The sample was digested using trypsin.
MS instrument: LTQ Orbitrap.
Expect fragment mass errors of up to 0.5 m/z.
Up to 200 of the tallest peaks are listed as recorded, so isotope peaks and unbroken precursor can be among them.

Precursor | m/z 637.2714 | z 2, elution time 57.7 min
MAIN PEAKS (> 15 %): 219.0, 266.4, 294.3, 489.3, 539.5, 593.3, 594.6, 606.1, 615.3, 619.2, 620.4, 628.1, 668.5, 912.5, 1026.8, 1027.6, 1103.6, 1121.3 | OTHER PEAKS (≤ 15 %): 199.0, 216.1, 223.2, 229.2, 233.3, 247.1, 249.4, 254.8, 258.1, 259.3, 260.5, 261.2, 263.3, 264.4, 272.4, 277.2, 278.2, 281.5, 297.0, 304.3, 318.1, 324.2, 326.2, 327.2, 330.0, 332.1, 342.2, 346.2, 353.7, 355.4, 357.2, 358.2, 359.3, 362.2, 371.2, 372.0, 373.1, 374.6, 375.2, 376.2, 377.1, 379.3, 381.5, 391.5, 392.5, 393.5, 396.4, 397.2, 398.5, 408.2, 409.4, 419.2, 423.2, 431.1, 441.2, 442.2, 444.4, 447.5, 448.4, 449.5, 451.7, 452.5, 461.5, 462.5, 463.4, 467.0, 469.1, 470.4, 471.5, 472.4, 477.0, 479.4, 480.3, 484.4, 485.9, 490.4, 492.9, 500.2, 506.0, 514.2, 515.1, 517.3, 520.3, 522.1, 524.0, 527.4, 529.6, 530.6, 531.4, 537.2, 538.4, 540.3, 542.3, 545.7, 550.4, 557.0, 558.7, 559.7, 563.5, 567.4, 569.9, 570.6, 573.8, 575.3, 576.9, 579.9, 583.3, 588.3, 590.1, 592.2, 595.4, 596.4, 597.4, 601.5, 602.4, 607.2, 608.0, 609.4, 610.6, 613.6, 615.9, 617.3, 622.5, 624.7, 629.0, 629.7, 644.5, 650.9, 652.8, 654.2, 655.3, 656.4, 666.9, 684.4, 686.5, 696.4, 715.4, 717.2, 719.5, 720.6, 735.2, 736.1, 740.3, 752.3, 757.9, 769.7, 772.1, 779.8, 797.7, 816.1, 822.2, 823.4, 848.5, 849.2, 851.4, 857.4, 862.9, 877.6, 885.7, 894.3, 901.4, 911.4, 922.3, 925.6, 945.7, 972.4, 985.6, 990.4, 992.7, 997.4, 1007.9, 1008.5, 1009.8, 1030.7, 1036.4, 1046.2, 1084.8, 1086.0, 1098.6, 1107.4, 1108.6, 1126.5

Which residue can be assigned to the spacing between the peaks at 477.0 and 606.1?
For a gap of 129.1, the match is glutamate (E), with residue mass 129.0.

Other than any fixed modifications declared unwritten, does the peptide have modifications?
Yes, the peptide bears a heavy SILAC label on K10.

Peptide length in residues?
The peptide is 10 residues long.

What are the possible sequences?
1. DMDDEESWIK(+6): high

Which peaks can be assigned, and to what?
y2 = 266.4, y3 = 452.5, y4 = 539.5, y5 = 668.5, y6 = 797.7, y7 = 912.5, y8 = 1027.6, b2 = 247.1, b3 = 362.2, b4 = 477.0, b5 = 606.1, b6 = 735.2, b7 = 822.2, b9 = 1121.3, b2-H2O = 229.2, b8-H2O = 990.4, b9-H2O = 1103.6, a2 = 219.0, prec-H2O^2+ = 628.1, b5 isotope = 607.2, b6 isotope = 736.1, b7 isotope = 823.4

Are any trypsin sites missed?
Missed sites: 0.

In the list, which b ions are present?
b2, b3, b4, b5, b6, b7 and b9.